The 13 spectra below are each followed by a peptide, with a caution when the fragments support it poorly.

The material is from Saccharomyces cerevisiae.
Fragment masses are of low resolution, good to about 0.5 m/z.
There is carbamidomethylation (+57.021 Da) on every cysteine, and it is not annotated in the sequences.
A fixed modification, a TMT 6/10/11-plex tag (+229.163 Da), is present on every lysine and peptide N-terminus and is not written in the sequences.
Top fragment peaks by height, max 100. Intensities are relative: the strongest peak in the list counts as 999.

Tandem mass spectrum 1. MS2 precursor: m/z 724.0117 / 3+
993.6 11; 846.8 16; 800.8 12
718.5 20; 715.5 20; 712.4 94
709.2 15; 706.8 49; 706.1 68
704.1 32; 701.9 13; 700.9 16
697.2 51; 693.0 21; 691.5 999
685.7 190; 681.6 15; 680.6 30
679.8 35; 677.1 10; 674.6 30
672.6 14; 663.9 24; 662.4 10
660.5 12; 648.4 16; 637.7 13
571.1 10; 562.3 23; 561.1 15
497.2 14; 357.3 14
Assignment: not identified
Neutral mass: 2169.013 Da

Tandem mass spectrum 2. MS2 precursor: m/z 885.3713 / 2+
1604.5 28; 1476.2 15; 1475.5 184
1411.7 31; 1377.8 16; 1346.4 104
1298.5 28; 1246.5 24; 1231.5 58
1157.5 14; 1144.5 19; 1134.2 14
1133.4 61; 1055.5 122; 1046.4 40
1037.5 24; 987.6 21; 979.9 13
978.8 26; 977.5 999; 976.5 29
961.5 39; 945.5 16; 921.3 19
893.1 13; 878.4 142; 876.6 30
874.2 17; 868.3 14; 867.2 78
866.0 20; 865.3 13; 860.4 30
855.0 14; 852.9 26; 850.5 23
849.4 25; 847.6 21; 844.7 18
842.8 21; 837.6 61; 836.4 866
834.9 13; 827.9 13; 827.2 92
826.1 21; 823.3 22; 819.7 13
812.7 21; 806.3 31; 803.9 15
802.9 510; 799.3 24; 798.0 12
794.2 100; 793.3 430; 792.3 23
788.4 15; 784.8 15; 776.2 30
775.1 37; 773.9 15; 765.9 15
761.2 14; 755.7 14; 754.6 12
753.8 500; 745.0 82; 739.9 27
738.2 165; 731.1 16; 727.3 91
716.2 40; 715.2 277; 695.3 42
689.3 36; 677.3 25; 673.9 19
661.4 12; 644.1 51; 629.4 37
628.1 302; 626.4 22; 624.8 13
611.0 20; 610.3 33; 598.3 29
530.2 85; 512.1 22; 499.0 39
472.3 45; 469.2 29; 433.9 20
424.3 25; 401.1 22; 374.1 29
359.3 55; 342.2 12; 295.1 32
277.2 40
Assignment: ELGDAYVS(ph)SDEEF
Confidence in the match: likely
Next best: ELGDAYVSS(ph)DEEF [long shot]
These differ only in where the modification sits.
Neutral mass: 1768.728 Da
Assignments, taking the likeliest candidate: 277.2 y2-H2O, 295.1 y2, 359.3 b1, 472.3 b2, 644.1 b4, 695.3 y6-H3PO4, 715.2 b5, 716.2 b5 13C, 753.8 b12-H3PO4²⁺, 775.1 y6-H2O, 793.3 y6, 836.4 parent-H3PO4²⁺, 860.4 b6-H2O, 878.4 b6, 977.5 b7, 1046.4 b8-H3PO4, 1055.5 y8, 1133.4 b9-H3PO4, 1134.2 b9-H3PO4 13C, 1231.5 b9, 1298.5 y11, 1346.4 b10, 1475.5 b11, 1604.5 b12

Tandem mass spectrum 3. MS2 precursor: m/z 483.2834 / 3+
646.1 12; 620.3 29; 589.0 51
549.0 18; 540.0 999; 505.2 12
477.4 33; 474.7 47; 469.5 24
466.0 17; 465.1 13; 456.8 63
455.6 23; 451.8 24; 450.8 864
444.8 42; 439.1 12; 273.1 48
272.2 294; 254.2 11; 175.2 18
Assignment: no confident match
Neutral mass: 1446.828 Da

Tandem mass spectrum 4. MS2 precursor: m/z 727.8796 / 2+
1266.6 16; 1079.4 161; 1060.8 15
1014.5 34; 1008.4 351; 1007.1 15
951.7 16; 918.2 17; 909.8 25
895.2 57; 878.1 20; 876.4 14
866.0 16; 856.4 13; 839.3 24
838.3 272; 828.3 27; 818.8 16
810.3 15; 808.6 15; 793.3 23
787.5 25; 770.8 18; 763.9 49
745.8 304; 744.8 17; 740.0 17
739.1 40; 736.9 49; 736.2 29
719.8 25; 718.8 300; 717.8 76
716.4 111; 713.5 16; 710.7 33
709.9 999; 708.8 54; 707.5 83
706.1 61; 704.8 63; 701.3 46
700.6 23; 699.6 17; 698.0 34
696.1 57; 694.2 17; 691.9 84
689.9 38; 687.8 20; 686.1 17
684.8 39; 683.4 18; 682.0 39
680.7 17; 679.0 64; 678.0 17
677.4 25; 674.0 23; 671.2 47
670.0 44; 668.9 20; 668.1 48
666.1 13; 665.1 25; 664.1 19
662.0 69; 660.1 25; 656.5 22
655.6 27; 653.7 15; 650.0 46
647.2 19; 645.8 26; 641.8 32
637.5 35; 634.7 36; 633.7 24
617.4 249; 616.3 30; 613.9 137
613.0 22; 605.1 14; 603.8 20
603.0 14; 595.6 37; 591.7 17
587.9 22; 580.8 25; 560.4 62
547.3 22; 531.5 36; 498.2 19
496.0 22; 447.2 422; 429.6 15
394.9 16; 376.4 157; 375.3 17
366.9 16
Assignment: GYS(ph)FMIAK
Confidence in the match: toss-up
Next best: GY(ph)SFMIAK [toss-up]
These differ only in where the modification sits.
Neutral mass: 1453.745 Da
Assignments, taking the likeliest candidate: 376.4 y1, 447.2 y2, 560.4 y3, 617.4 b3, 718.8 parent-H2O²⁺, 838.3 y5, 839.3 y5 13C, 895.2 b5, 1008.4 b6, 1079.4 b7

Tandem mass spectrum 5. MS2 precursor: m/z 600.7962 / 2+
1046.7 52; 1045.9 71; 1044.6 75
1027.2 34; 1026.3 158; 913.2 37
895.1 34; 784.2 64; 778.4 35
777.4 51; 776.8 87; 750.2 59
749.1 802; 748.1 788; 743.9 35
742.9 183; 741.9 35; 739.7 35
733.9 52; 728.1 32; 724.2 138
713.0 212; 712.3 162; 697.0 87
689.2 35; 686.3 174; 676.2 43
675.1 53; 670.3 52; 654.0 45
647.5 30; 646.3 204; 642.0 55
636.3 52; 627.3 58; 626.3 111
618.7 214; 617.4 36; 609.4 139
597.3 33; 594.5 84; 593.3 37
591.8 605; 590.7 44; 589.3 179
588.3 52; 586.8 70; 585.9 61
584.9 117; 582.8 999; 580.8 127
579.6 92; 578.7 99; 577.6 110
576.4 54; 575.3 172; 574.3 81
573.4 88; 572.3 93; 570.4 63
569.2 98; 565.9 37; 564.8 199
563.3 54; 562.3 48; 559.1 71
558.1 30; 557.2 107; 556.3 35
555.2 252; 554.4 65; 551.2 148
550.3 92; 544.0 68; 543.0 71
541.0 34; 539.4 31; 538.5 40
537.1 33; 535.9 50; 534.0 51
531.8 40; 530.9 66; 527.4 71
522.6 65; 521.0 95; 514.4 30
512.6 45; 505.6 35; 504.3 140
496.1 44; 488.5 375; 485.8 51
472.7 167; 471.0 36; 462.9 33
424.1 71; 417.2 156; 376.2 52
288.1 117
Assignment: none found
Neutral mass: 1199.578 Da

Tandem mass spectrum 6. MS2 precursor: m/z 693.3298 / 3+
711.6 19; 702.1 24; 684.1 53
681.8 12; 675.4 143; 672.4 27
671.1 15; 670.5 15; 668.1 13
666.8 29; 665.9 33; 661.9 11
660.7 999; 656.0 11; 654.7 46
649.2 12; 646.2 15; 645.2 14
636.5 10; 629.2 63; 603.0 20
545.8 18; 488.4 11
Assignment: not identified
Neutral mass: 2076.968 Da

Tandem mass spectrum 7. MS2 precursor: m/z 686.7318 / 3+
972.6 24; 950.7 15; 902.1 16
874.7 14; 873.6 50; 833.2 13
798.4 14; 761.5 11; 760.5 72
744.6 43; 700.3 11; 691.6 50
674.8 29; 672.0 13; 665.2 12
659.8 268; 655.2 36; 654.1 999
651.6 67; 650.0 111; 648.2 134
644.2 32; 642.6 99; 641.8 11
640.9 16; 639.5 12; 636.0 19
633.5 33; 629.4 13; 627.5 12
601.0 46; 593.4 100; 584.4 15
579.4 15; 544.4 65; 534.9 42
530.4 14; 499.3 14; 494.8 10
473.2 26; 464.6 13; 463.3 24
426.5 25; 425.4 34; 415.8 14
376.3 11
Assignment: S(ph)SSKSAVITPVSK
Confidence in the match: toss-up
Next best: SSS(ph)KSAVITPVSK [long shot]; SS(ph)SKSAVITPVSK [long shot]
These differ only in where the modification sits.
Neutral mass: 2057.174 Da
Assignments, taking the likeliest candidate: 463.3 y2, 473.2 b3-H3PO4, 534.9 b6-H2O²⁺, 593.4 b7²⁺, 601.0 b8-H3PO4²⁺, 642.6 y4-NH3, 650.0 b8²⁺, 651.6 b9-H3PO4²⁺, 654.1 parent-H3PO4³⁺, 744.6 y10²⁺, 760.5 y5, 761.5 y5 13C, 873.6 y6, 874.7 y6 13C, 972.6 y7

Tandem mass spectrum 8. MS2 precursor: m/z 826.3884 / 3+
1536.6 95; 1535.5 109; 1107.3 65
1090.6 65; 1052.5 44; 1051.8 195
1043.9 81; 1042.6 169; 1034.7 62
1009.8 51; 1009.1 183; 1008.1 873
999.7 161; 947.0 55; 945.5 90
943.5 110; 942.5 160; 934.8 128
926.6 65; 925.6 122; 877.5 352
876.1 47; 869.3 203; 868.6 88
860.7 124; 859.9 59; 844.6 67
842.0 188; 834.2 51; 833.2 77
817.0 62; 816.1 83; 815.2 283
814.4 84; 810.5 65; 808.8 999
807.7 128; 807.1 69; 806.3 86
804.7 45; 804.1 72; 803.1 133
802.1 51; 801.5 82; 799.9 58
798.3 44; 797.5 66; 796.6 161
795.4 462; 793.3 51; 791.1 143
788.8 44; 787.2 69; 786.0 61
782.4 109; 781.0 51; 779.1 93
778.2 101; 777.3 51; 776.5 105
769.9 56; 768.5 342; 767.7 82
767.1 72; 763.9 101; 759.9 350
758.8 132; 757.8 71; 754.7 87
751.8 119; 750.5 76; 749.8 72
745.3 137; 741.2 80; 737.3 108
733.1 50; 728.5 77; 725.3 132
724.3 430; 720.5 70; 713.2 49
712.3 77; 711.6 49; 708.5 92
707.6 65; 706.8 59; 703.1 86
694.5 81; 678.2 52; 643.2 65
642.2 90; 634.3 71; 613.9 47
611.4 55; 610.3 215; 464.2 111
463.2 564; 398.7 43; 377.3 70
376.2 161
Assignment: not identified
Neutral mass: 2476.143 Da

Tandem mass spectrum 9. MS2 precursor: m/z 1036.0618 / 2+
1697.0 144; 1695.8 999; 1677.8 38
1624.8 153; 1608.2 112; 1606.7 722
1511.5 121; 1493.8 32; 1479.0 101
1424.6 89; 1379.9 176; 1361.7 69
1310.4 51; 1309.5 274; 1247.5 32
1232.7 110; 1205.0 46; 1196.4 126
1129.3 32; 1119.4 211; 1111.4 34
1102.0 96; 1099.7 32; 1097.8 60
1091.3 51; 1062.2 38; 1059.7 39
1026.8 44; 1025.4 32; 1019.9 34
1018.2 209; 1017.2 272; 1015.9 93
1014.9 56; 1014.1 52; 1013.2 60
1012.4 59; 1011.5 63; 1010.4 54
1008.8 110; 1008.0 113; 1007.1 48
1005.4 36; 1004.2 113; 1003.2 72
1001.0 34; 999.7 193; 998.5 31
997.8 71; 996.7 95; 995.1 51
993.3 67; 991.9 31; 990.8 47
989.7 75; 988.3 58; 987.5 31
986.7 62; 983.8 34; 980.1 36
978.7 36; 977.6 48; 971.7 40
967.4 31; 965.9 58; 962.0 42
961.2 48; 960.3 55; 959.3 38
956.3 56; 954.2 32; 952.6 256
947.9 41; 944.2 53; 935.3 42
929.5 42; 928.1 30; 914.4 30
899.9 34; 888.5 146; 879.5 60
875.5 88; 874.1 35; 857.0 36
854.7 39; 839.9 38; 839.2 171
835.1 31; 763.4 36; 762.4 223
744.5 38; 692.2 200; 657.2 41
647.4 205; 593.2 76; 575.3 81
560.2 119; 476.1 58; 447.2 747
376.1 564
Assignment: T(ph)NS(ph)VKLYSLAK
Confidence in the match: likely
Neutral mass: 2070.109 Da
Assignments: 376.1 y1, 447.2 y2, 560.2 y3, 647.4 y4, 692.2 b3, 1379.9 y8, 1424.6 b7, 1493.8 b8-H2O, 1511.5 b8, 1606.7 b9-H2O, 1624.8 b9, 1677.8 b10-H2O, 1695.8 b10, 1697.0 b10 13C

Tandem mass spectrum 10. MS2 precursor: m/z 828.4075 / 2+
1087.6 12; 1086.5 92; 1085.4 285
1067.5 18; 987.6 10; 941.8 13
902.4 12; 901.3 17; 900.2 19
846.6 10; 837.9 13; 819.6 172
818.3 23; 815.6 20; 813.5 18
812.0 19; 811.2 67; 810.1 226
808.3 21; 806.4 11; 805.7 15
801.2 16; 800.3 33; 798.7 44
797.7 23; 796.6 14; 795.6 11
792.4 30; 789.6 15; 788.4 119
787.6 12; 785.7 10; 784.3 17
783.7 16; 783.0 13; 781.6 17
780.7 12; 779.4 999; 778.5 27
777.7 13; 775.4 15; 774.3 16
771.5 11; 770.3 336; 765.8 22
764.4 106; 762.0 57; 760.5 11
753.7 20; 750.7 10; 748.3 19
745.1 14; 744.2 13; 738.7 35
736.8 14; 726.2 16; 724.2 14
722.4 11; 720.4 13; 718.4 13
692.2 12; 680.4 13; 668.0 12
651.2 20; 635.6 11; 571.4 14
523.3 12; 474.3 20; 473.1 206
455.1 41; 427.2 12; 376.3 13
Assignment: SSS(ph)PSYSQFK
Confidence in the match: likely
Next best: S(ph)SSPSYSQFK [long shot]; SS(ph)SPSYSQFK [long shot]
These differ only in where the modification sits.
Neutral mass: 1654.800 Da
Assignments, taking the likeliest candidate: 473.1 b3-H3PO4, 779.4 parent-H3PO4²⁺, 819.6 parent-H2O²⁺, 1085.4 y7, 1086.5 y7 13C

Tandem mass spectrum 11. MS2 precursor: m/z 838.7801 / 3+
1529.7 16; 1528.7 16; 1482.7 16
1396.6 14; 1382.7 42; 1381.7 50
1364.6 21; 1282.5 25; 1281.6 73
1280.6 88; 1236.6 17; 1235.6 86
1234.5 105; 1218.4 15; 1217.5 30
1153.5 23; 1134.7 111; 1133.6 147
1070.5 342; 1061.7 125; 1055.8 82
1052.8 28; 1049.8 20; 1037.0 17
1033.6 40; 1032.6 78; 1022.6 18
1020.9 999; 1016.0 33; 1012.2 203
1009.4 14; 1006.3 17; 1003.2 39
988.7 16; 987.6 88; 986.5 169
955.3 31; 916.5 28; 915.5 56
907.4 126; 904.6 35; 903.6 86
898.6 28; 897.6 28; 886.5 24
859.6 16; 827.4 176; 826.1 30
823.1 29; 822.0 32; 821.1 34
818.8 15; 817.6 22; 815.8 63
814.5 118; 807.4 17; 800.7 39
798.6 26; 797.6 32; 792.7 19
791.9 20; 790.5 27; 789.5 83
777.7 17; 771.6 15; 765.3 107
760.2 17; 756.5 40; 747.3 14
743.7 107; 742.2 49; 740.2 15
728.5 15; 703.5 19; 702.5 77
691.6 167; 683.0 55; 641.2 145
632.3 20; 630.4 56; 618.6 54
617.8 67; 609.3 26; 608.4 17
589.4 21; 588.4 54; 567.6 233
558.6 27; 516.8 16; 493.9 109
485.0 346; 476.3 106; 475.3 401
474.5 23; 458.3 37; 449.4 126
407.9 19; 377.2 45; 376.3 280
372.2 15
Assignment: not identified
Neutral mass: 2513.318 Da

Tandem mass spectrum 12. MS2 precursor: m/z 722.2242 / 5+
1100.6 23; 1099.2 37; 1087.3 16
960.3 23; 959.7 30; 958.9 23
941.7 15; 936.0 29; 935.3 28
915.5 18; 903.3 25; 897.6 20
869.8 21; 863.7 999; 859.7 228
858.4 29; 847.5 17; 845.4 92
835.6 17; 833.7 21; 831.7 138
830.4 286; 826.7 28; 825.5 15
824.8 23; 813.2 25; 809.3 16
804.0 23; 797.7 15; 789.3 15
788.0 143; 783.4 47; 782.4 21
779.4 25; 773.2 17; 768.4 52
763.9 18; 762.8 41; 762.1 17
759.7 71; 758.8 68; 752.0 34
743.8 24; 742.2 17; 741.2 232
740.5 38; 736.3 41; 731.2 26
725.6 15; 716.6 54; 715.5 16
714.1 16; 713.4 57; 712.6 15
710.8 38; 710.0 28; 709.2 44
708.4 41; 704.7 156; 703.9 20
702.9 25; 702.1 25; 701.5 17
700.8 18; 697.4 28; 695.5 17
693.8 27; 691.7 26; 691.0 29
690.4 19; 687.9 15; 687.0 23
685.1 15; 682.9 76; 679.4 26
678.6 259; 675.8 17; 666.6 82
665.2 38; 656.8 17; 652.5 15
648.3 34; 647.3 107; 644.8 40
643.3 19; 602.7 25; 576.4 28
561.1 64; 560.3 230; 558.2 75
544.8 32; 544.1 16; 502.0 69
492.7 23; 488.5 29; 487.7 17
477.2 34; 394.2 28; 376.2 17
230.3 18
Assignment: unassigned
Neutral mass: 3606.085 Da

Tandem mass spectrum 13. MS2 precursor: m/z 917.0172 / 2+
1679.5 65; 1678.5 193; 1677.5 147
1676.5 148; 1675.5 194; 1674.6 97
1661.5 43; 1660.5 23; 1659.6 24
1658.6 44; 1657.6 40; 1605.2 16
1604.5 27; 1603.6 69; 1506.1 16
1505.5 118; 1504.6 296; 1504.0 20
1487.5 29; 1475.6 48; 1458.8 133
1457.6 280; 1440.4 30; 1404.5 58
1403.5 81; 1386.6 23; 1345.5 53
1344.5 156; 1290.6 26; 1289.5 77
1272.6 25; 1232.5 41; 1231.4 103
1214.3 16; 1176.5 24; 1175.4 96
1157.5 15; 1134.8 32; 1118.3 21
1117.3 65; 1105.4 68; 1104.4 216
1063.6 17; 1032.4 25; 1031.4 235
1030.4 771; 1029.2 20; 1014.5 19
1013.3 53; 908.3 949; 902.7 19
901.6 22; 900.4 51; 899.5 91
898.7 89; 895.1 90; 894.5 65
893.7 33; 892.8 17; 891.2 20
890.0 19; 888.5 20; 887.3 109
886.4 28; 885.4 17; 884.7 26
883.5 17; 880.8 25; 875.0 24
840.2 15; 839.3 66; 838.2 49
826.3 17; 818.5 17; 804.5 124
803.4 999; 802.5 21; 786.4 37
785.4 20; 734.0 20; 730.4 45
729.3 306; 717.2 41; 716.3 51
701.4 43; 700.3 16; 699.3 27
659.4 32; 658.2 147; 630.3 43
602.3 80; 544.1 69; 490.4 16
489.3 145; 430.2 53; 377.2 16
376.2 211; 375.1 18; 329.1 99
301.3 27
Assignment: KAAT(ph)PGS(ph)ILK
Confidence in the match: toss-up
Neutral mass: 1832.020 Da
Assignments: 376.2 y1, 377.2 y1 13C, 489.3 y2, 490.4 y2 13C, 602.3 y3, 630.3 a2, 658.2 b2, 659.4 b2 13C, 701.4 a3, 729.3 b3, 730.4 b3 13C, 908.3 parent-H2O²⁺, 1104.4 y7, 1105.4 y7 13C, 1175.4 y8, 1176.5 y8 13C, 1231.4 b7, 1232.5 b7 13C, 1344.5 b8, 1345.5 b8 13C, 1457.6 b9